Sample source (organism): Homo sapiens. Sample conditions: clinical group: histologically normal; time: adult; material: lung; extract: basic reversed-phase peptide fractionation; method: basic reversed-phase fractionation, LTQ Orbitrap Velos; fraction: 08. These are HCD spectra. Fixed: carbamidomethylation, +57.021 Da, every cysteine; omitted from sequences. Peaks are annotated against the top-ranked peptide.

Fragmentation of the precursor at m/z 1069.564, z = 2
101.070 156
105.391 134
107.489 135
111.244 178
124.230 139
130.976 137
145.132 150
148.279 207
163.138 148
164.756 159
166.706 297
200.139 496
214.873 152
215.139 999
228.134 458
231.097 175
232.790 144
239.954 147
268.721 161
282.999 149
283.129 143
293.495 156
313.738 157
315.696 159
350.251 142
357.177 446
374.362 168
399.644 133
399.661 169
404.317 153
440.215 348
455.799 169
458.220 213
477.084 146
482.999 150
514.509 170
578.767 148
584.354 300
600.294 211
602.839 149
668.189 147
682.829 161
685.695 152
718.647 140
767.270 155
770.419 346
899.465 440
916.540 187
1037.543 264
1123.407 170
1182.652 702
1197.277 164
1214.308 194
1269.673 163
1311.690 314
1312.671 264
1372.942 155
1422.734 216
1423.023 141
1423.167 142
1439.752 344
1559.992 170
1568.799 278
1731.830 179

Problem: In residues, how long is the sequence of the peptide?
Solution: It contains 19 residues.

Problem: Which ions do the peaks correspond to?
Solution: 101.070 is Imm-Q, 200.139 is a2+, 215.139 is y2+, 228.134 is b2+, 357.177 is b3+, 440.215 is b4-H2O+, 458.220 is b4+, 584.354 is y5+, 770.419 is y7+, 899.465 is y8+, 1182.652 is y11+, 1311.690 is y12+, 1422.734 is y13-NH3+, 1439.752 is y13+

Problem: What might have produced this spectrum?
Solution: NLETLQQELGIEGENRVPV (almost certain)

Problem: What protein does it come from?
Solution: Mitochondrial inner membrane m-AAA protease component AFG3L2 (AFG3L2, Q9Y4W6), residues 225 to 243.

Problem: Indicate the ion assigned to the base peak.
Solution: Peak at m/z 215.139, assigned y2+: the last 2 residues (PV), charge 1+.

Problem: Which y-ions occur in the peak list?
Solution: y2, y5, y7, y8, y11, y12 and y13.